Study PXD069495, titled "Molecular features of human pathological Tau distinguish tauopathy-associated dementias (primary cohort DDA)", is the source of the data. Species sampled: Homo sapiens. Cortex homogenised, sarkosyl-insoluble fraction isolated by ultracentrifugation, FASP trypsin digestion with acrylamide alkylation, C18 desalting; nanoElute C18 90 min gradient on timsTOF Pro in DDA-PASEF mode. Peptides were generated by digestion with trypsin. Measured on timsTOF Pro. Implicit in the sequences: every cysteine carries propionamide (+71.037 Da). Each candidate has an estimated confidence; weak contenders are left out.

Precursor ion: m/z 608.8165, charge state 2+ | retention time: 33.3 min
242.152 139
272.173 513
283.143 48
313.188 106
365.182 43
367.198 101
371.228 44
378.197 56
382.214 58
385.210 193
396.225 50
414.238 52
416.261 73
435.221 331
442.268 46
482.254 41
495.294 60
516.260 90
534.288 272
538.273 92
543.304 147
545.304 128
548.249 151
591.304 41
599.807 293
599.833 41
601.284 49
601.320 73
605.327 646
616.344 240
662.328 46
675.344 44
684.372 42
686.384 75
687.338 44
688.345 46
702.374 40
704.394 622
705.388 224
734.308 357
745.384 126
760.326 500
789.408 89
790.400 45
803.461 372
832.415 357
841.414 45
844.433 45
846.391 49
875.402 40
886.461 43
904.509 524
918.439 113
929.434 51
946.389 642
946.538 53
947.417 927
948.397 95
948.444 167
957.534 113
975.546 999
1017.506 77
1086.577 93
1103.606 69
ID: (+27.99)-LKDSEAELQR
Confidence: less likely, 35%
Competing matches: n/a
Interpreted peaks:
367.198  b3-H2O
385.210  b3
416.261  y3
538.273  y9++
545.304  y4
599.807  precursor-H2O++
601.284  b5
616.344  y5
745.384  y6
832.415  y7
929.434  y8-H2O